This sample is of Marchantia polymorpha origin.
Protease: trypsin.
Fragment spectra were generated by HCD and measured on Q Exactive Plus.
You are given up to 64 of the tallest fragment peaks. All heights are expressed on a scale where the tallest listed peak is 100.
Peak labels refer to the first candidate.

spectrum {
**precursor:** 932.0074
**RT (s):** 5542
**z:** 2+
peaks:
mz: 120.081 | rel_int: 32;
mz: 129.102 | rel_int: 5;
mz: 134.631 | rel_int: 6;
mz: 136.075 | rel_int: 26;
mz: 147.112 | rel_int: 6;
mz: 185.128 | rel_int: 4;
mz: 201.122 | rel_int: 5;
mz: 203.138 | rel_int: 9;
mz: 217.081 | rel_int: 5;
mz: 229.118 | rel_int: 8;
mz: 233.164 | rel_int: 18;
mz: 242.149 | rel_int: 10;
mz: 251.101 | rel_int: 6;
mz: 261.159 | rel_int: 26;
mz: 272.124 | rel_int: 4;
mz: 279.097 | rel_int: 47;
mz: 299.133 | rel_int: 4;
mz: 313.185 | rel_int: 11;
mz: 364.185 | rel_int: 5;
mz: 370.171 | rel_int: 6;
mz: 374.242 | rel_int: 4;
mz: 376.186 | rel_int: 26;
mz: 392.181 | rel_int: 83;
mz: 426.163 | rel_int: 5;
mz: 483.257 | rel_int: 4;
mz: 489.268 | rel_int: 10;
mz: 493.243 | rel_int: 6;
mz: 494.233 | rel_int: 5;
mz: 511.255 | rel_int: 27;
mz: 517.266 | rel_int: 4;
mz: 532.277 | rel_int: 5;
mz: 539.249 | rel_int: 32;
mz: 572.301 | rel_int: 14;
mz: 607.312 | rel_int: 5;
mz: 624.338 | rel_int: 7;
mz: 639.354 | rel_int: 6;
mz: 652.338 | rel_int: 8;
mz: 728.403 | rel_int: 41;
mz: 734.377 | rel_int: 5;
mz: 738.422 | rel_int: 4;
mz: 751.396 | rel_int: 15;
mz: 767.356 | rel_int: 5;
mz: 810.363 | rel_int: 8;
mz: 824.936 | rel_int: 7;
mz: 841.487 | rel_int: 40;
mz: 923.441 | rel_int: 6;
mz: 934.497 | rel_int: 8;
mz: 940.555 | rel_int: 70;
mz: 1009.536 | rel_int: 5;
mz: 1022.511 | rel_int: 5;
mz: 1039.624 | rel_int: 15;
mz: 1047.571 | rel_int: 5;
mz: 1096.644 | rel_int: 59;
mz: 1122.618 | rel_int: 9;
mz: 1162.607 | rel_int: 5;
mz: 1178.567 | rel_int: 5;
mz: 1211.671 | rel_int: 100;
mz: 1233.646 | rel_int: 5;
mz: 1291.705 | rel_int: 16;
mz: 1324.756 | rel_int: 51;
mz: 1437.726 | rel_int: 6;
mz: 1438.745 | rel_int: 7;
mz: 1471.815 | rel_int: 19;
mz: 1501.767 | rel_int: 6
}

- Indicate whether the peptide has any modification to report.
  No, there is none to report.

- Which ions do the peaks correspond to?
  m/z 203.138: y2
m/z 572.301: y6
m/z 728.403: y7
m/z 841.487: y8
m/z 940.555: y9
m/z 1039.624: y10
m/z 1096.644: y11
m/z 1211.671: y12
m/z 1324.756: y13
m/z 1471.815: y14
m/z 279.097: b2
m/z 392.181: b3
m/z 539.249: b4
m/z 652.338: b5
m/z 767.356: b6
m/z 923.441: b8
m/z 1022.511: b9
m/z 1291.705: b11
m/z 185.128: y2-H2O
m/z 251.101: a2
m/z 364.185: a3
m/z 511.255: a4
m/z 624.338: a5
m/z 201.122: internal-DL-CO
m/z 229.118: internal-DL
m/z 233.164: internal-LF-CO
m/z 261.159: internal-LF
m/z 272.124: internal-DGV
m/z 299.133: internal-PNS
m/z 370.171: internal-PNSA
m/z 374.242: internal-LFI
m/z 376.186: internal-DLF
m/z 483.257: internal-PNSAL
m/z 489.268: internal-DLFI
m/z 120.081: imm. F
m/z 136.075: imm. Y

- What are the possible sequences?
  YDLFIDGVVIRPNSALA
Estimated probability: 0.99

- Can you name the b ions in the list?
  b2, b3, b4, b5, b6, b8, b9 and b11.